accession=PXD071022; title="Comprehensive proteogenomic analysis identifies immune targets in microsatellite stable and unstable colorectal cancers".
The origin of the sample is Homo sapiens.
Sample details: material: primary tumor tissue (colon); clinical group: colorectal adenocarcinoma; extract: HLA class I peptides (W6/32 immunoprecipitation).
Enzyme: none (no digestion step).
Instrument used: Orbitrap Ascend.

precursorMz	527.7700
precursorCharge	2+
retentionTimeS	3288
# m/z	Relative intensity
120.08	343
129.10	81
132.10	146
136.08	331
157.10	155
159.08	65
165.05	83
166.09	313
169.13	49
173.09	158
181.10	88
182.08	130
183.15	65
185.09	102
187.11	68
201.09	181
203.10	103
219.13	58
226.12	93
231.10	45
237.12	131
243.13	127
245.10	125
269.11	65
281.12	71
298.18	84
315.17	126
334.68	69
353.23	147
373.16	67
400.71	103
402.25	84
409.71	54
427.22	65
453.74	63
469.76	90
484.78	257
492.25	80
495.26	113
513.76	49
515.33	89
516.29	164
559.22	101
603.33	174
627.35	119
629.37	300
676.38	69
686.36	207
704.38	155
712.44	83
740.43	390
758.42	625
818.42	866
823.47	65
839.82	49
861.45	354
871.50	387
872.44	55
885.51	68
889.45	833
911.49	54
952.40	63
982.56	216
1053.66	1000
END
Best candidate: RPVYSTNAF (0.99)
PTMs: none; Mass error: +1.0 ppm; Bonds covered: 6 of 8; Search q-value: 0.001; Species: Homo sapiens; Neutral mass: 1053.525 Da; Residues whose order the peaks leave open: R1-V3
Fragment ions:
- 120.08: immonium F
- 136.08: immonium Y
- 166.09: y1
- 237.12: y2
- 353.23: b3
- 400.71: b7-H2O++
- 409.71: b7++
- 516.29: b4
- 603.33: b5
- 676.38: a6
- 686.36: b6-H2O
- 704.38: b6
- 818.42: b7
- 872.44: b8-NH3
- 889.45: b8
Looks chimeric with: SPIENIQRV (2+, m/z 528.30): b2 185.09, b3 298.18, y3 402.25, b4 427.22, y4 515.33, y5 629.37, y6 758.42, y7 871.50